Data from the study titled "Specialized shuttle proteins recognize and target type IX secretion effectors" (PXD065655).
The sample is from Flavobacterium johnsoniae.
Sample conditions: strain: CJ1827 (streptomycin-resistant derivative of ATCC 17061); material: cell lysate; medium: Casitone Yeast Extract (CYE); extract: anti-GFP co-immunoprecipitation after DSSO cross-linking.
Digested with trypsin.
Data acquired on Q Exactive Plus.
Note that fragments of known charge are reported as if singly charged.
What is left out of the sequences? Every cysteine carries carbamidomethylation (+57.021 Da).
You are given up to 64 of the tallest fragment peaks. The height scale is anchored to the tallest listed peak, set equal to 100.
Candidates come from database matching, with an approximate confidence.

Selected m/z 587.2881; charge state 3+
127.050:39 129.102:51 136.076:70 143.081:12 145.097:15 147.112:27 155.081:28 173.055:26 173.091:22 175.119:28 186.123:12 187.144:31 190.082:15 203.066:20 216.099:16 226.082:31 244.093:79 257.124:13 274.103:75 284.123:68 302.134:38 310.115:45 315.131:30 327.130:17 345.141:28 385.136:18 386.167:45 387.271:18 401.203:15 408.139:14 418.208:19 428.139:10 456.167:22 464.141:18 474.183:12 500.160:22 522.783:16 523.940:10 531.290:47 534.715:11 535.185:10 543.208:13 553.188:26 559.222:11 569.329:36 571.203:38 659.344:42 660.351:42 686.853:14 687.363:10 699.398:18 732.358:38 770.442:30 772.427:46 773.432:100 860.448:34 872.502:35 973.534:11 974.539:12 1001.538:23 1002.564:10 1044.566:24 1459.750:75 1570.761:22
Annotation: 175.119 y1+, 387.271 y3+, 732.358 y6+, 860.448 y7+, 973.534 y8+, 1044.566 y9+, 522.783 y9++, 686.853 y12++, 1459.750 y13+, 173.055 b2+, 1570.761 y14-NH3+, 974.539 y8+ isotope
Candidate: GDQSDNVALKDN(deam)DVIR
Confidence: fairly high, 90%
PTMs: deamidation on N12 | Elemental formula: C71H118N22O30 | Calculated mass: 1758.8384 Da | Mass error: +2.3 ppm | Intensity explained: 17% | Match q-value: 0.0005 | From protein: Polysaccharide export protein (Fjoh_0353, A5FN31) | Order taken from the database: G1-D2, D5-V7, D11-D13, V14-I15